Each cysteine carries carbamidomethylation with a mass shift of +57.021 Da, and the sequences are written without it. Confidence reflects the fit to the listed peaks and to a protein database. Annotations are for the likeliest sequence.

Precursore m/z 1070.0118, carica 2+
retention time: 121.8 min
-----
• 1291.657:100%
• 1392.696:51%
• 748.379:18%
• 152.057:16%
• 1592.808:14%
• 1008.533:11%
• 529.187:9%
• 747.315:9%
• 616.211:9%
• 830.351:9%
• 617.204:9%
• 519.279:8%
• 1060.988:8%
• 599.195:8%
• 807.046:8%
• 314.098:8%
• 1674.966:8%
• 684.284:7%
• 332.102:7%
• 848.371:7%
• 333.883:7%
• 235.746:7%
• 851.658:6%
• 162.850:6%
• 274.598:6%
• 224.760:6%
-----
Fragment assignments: 519.279 (y5), 748.379 (y7 +TQ), 1008.533 (y9 +FI), 1291.657 (y12 +PGE), 1392.696 (y13 +T), 1592.808 (y15 +SI), 747.315 (b7), 848.371 (b8 +T), 529.187 (b5-18), 616.211 (b6-18), 617.204 (b6-17), 830.351 (b8-18), 1060.988 (p-18(2+))
Proposed sequence: QSSEDSITPGEFITQATAEK - fairly high
Modified residues: none; Molecular formula: C90H143N23O37; Explained intensity: 73%; Backbone bonds with an ion: 6 of 19; Residues whose order the peaks leave open: Q1-D5, S6-I7, P9-E11, F12-I13, T14-Q15, A16-K20

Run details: The sample was taken from Staphylococcus aureus. Conditions of this sample: material: cytoplasmic proteins; method: label-free nanoLC-MS/MS. Digestion of the proteins employed trypsin.